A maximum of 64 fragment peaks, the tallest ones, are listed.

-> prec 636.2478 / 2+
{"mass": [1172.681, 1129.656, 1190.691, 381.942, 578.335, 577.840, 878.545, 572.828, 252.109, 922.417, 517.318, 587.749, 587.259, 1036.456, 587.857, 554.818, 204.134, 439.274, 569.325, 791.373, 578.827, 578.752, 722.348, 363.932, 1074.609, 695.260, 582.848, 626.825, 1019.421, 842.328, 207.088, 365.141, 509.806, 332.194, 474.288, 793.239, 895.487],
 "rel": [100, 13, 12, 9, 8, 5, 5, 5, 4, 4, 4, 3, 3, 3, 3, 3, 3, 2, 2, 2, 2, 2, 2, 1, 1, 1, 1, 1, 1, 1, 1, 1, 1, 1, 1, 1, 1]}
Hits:
  HNMS[+79.9663]GGEFQGK, fairly confident, 90%
Chemical formula: C49H75N16O20PS | Explained intensity: 13% | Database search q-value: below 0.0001 | Neutral mass: 1270.481 Da | Residues the ladder does not order: H1-N2, M3-S4, G5-E7, G10-K11
Matched peaks:
  204.13 y2
  252.11 b2
  332.19 y3
  365.14 b3-H2O
  587.26 parent-H3PO4^2
  695.26 b7-H3PO4
  722.35 y7
  791.37 y8-H3PO4
  793.24 b7
  842.33 b8-H3PO4
  922.42 y9-H3PO4
  1036.46 y10-H3PO4

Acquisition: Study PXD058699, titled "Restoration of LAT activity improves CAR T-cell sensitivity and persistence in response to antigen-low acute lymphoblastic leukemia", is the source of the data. The sample was taken from Homo sapiens. Proteolysis was carried out with trypsin. Acquired on Q Exactive HF-X. Fragments with a clear isotope pattern were recalculated as singly charged ions.